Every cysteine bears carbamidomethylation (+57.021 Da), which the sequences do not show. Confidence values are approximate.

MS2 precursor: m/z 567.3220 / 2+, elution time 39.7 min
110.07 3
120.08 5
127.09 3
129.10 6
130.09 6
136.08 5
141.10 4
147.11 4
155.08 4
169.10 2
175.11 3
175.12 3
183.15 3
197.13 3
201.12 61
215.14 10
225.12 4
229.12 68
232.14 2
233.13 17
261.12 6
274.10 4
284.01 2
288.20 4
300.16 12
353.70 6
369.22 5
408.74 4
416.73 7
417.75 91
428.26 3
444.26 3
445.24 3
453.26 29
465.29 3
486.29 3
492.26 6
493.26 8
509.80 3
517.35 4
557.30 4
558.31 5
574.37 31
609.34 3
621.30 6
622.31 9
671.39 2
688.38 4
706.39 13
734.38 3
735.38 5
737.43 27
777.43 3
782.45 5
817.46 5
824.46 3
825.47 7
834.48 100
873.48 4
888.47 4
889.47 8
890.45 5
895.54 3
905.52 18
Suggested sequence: DLAPYGTLRK [99%]
Monoisotopic mass: 1132.6241 Da
Intensity explained: 76%
Bonds covered: 7 of 9
Matched peaks:
y1-18	129.10
y1-17	130.09
imm. Y	136.08
int. AP-28	141.10
y1	147.11
int. AP	169.10
int. TL-18	197.13
a2	201.12
int. TL	215.14
b2	229.12
int. PY-28	233.13
int. PY	261.12
b3	300.16
y6^2	369.22
y7-18^2	408.74
y7^2	417.75
int. GTLR	428.26
y8-18^2	444.26
y8^2	453.26
y9^2	509.80
y4	517.35
precursor-18^2	558.31
y5	574.37
int. PYGTLR	688.38
y6	737.43
y7-17	817.46
y7	834.48
y8	905.52

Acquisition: Organism(s): Homo sapiens. Method used for fragmentation: HCD.